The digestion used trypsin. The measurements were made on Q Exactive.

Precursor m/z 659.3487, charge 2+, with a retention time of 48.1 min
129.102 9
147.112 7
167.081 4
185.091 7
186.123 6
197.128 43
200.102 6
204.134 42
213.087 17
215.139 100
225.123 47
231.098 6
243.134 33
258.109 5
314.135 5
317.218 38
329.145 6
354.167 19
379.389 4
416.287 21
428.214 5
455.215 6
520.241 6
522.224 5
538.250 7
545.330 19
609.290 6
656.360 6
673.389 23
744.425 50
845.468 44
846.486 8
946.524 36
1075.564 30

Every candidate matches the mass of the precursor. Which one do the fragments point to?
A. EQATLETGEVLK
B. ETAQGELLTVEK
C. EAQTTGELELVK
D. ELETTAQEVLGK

Candidate D, ELETTAQEVLGK. Series b and y, matched ions: 4 for A, 2 for B, 2 for C and 11 for D.

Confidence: almost certain
Fragment ions: [(215.139, "a2"), (744.425, "y7"), (225.123, "b2-H2O"), (845.468, "y8"), (204.134, "y2"), (317.218, "y3"), (946.524, "y9"), (243.134, "b2"), (1075.564, "y10"), (673.389, "y6"), (416.287, "y4"), (354.167, "b3-H2O"), (545.330, "y5"), (213.087, "int ET-H2O"), (129.102, "y1-H2O"), (147.112, "y1"), (186.123, "y2-H2O"), (455.215, "b4-H2O"), (231.098, "int ET"), (329.145, "int AQE"), (200.102, "int AQ"), (656.360, "y6-NH3"), (428.214, "int AQEV"), (258.109, "int QE")]